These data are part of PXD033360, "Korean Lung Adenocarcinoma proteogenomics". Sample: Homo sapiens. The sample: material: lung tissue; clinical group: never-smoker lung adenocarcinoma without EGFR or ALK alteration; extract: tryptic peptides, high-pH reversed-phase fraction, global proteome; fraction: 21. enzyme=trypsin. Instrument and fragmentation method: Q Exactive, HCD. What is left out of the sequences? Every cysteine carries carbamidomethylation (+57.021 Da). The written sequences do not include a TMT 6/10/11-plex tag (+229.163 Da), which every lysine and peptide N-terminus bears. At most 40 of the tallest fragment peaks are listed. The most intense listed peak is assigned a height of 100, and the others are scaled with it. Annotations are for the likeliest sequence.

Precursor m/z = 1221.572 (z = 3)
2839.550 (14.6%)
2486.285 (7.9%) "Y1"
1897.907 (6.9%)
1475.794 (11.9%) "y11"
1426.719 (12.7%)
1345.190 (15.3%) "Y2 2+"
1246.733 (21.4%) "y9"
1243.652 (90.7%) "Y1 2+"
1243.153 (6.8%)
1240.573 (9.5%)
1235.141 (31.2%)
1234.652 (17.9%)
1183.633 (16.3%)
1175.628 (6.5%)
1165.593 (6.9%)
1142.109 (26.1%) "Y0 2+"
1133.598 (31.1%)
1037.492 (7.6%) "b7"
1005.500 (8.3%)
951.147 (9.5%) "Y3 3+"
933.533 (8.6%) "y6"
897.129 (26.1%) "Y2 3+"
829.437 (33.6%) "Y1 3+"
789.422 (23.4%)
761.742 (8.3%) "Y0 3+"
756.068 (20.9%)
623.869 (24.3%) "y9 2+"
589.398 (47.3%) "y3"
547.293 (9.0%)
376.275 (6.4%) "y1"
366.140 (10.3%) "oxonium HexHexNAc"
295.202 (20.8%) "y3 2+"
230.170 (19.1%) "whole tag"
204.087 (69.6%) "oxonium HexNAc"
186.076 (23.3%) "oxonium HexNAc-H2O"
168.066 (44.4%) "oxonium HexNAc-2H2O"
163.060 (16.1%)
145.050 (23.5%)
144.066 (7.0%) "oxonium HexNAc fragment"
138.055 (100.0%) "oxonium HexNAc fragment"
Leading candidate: N[Glycan:HexNAc2Hex6]MSFVNDLTVTQDGRK isolated at M+1
Probability: 90%
Elemental formula: C144[13C]8H251N27[15N]2O71S
Protein match: Adipocyte plasma membrane-associated protein (APMAP, Q9HDC9)
Measured neutral mass: 3661.694 Da (M+1 peak)